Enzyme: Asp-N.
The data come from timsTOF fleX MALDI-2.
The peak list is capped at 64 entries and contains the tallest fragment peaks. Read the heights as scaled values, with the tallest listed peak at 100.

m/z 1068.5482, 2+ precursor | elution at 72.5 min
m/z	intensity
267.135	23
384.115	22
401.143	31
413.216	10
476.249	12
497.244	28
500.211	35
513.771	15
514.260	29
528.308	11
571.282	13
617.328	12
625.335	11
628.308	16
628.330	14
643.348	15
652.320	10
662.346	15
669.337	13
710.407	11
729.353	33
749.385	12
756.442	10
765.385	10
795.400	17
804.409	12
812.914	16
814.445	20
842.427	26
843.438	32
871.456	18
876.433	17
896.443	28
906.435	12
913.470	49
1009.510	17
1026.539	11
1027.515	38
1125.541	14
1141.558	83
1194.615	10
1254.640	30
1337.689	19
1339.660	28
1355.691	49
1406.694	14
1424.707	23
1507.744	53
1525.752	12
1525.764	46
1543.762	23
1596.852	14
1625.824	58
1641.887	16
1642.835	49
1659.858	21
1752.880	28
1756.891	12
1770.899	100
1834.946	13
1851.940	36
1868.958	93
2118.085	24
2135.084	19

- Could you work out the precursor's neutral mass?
  The expression (m/z − 1.00728) × 2 evaluates to 2135.082 Da.

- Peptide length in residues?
  The peptide has 20 residues.

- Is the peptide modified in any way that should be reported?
  No, none to report.

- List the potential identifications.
  DNNGVKTIANNLTSTVQVFT (prob. 0.99)

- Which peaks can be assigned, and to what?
  y2: 267.135
b4: 401.143
b5: 500.211
b6: 628.308
b7: 729.353
b8: 842.427
b9: 913.470
b10: 1027.515
b10++: 514.260
b11: 1141.558
b11++: 571.282
b12: 1254.640
b13: 1355.691
b15: 1543.762
b16: 1642.835
b17: 1770.899
y4-H2O: 476.249
b4-NH3: 384.115
b9-NH3: 896.443
b10-H2O: 1009.510
b13-H2O: 1337.689
b13-H2O++: 669.337
b14-H2O: 1424.707
b15-H2O: 1525.764
b16-NH3: 1625.824
b16-H2O++: 812.914
b17-H2O: 1752.880
b18-H2O: 1851.940
a8: 814.445
IANN internal: 413.216

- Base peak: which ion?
  Assignment for m/z 1770.899: b17, i.e. the first 17 residues (DNNGVKTIANNLTSTVQ), charge 1+.

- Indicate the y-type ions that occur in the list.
  y2.

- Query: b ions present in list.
  b4, b5, b6, b7, b8, b9, b10, b11, b12, b13, b15, b16 and b17.

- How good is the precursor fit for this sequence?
  We calculate m/z 1068.5502, so the error is -1.9 ppm.